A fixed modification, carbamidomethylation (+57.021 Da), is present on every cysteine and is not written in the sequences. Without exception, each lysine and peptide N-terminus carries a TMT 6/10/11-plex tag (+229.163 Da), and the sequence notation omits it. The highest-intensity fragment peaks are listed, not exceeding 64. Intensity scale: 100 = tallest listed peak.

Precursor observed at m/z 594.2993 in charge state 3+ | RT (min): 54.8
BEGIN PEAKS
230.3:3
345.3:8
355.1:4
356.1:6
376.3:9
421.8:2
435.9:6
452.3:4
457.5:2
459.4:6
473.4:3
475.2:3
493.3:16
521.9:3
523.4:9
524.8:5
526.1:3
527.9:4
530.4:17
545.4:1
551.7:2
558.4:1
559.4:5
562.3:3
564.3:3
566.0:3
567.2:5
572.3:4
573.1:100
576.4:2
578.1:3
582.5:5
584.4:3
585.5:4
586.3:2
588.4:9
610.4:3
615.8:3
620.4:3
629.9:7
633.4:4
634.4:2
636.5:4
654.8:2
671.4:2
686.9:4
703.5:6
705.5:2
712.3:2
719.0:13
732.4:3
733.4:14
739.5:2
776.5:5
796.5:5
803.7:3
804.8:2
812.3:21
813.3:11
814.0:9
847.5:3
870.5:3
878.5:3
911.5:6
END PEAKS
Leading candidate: N[Deamidated]GMSLHDCLM[Oxidation]K
Certainty: 98%
Chemical formula: C68[13C]8H127N17[15N]2O23S3
Error: +2.1 ppm
Cleavages seen: 8 of 10
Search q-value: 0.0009
Species: Homo sapiens
Order not shown by the fragments: G2-S4
Fragment ions:
b1 345.3
y1 376.3
b6++ 435.9
b7++ 493.3
y2 523.4
y6++ 524.8
b8++ 573.1
precursor-H2O+++ 588.4
b4 620.4
b9++ 629.9
y3 636.5
b10++ 703.5
y10++ 719.0
b5 733.4
y4 796.5
b6 870.5
y5 911.5

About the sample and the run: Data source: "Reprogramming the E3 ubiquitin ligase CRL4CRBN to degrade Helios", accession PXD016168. The origin of the sample is Homo sapiens. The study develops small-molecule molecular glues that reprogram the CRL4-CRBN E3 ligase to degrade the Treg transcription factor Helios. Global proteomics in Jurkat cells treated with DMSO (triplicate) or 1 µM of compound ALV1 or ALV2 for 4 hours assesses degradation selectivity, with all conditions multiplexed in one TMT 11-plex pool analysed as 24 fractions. Experimental condition: run type: fraction series; strain: Jurkat; material: cells; health: T-cell acute lymphoblastic leukemia cell line; time: 4 hours; tmt channels: vehicle (DMSO) x3, ALV1 1 µM, ALV2 1 µM; fraction: 8. Digested with trypsin. The fragmentation method was CID, and the measurements were made on Orbitrap Fusion Lumos. Fragment m/z values are accurate only to about 0.5.